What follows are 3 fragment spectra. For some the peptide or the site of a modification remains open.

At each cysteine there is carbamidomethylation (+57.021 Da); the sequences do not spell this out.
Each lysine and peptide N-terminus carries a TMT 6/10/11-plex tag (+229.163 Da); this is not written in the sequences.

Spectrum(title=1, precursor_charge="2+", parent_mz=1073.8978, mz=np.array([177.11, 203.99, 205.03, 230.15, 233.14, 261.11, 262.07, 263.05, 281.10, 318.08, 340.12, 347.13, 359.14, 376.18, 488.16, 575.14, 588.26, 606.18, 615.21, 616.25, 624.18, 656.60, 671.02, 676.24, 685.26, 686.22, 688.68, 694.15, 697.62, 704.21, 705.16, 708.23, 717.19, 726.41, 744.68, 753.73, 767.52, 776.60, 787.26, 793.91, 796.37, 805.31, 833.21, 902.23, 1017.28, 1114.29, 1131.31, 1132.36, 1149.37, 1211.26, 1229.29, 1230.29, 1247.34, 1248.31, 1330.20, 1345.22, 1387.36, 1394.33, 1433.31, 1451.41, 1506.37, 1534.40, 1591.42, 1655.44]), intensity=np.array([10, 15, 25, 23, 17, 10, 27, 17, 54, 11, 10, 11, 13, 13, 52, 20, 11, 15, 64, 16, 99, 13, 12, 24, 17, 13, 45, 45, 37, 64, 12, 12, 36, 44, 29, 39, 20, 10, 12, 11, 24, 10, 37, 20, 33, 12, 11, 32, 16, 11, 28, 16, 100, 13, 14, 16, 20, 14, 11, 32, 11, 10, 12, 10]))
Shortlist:
#1 EESEES[+79.9663]DDDM[+15.9949]GFGLFD (very strong)
Modifications: phosphorylation on S6 and oxidation on M10
Monoisotopic mass: 2145.7812 Da
Bonds covered: 6 of 15
Peak labels: 281.10 = y2, 359.14 = b1, 488.16 = b2, 575.14 = b3, 704.21 = b4, 833.21 = b5, 376.18 = y3-H2O, 902.23 = b6-H3PO4, 1017.28 = b7-H3PO4, 1132.36 = b8-H3PO4, 1247.34 = b9-H3PO4, 1394.33 = b10-H3PO4, 1451.41 = b11-H3PO4, 1655.44 = b13-H3PO4, 676.24 = a4, 805.31 = a5, 705.16 = b4 iso1, 1248.31 = b9-H3PO4 iso1

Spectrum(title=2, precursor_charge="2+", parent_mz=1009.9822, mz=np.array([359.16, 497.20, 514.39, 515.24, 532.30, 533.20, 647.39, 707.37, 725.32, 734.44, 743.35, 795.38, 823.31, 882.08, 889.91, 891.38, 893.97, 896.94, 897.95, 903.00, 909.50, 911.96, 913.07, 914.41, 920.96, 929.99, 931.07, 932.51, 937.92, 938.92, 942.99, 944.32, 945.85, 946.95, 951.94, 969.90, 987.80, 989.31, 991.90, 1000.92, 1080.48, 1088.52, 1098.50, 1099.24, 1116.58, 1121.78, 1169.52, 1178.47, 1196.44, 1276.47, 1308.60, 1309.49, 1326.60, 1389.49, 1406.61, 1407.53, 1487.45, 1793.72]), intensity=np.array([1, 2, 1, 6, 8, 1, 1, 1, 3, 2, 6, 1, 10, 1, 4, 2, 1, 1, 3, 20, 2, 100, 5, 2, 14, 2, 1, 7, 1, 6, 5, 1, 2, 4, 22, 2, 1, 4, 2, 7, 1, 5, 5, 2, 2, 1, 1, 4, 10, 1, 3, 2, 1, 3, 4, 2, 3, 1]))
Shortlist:
#1 ESS[+79.9663]PIPS[+79.9663]PTSDRK (moderate)
#2 ES[+79.9663]SPIPS[+79.9663]PTSDRK (very weak)
Protein's organism: Homo sapiens
Peak labels (first sequence): 532.30 = y2, 932.51 = y6, 1196.44 = y8, 1406.61 = y10, 823.31 = b5, 1487.45 = b11, 914.41 = y6-H2O, 1098.50 = y8-H3PO4, 1178.47 = y8-H2O, 1308.60 = y10-H3PO4, 725.32 = b5-H3PO4, 989.31 = b7-H3PO4, 1389.49 = b11-H3PO4, 1000.92 = p-H2O++, 533.20 = y2 iso1, 1407.53 = y10 iso1

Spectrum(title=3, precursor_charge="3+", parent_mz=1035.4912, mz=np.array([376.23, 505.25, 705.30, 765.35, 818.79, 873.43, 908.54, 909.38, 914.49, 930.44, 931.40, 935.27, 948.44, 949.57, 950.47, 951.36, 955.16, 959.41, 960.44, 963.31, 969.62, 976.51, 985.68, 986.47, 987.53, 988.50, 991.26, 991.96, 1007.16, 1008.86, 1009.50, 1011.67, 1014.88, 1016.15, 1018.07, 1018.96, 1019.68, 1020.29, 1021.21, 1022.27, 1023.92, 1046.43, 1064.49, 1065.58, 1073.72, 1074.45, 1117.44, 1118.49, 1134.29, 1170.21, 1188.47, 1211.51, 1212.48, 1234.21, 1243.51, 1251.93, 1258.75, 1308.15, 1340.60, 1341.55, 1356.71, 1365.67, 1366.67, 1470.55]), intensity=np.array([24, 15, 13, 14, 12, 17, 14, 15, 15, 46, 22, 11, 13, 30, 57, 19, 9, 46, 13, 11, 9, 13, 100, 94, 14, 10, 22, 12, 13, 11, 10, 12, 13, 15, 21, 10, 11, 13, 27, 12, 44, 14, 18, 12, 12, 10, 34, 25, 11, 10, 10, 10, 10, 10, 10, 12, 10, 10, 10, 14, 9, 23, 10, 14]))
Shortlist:
#1 LCYVALDFEQEM[+15.9949]ATAASSS[+79.9663]SLEK (weak)
#2 LCYVALDFEQEM[+15.9949]ATAASSSS[+79.9663]LEK (very weak)
#3 LCYVALDFEQEM[+15.9949]ATAASS[+79.9663]SSLEK (very weak)
Peak labels (first sequence): 376.23 = y1, 505.25 = y2, 959.41 = y6, 1046.43 = y7, 1117.44 = y8, 1188.47 = y9, 818.79 = y13++, 765.35 = b4, 949.57 = b6, 1064.49 = b7, 1340.60 = b9, 908.54 = b13++, 1073.72 = b17++, 948.44 = y7-H3PO4, 985.68 = b15-H2O++, 705.30 = y4 or y12-H3PO4++, 1021.21 = y16++ or b16-H2O++, 960.44 = y6 iso1, 1065.58 = b7 iso1, 1118.49 = y8 iso1

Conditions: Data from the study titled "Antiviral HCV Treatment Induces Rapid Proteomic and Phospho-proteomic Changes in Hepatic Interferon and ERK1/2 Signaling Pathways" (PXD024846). Species: Homo sapiens. The mass spectrometer was Orbitrap Fusion. The fragment scans are low resolution (about ±0.5 m/z).